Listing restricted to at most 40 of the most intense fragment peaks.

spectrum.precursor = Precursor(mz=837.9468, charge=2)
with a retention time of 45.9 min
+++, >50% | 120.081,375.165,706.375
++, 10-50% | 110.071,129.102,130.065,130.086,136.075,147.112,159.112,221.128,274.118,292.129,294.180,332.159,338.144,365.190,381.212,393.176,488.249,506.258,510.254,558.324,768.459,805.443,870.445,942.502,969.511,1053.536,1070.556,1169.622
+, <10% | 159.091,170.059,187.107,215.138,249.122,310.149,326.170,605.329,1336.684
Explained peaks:
147.112,y1+
294.180,y2+
381.212,y3+
510.254,y4+
706.375,y6+
805.443,y7+
942.502,y8+
1070.556,y9+
1169.622,y10+
292.129,b2+
393.176,b3+
506.258,b4+
605.329,b5+
870.445,b7+
969.511,b8+
129.102,y1-H2O+
130.086,y1-NH3+
1053.536,y9-NH3+
274.118,b2-H2O+
375.165,b3-H2O+
488.249,b4-H2O+
215.138,int. TL
221.128,int. FT-CO
249.122,int. FT
326.170,int. PVE
365.190,int. VQH
110.071,imm H
120.081,imm F
Top candidate: [Carbamyl]-TFTLVQHVPVESFK 0.90
Mods: carbamylation on the N-terminus
Calculated monoisotopic mass: 1673.8777 Da
Error: +0.8 ppm
Matched intensity: 81%
Bond coverage: 11 of 13
Order not fixed by the main ion series: T1-F2, P9-V10

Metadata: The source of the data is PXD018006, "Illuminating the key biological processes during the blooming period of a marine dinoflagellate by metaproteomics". The sample comes from Prorocentrum donghaiense. Sample conditions: material: cells (field phytoplankton); setting: coastal sea, dinoflagellate bloom area; extract: tryptic peptides, high-pH reversed-phase fraction. The proteins were cleaved with trypsin. Instrument: Q Exactive HF, HCD.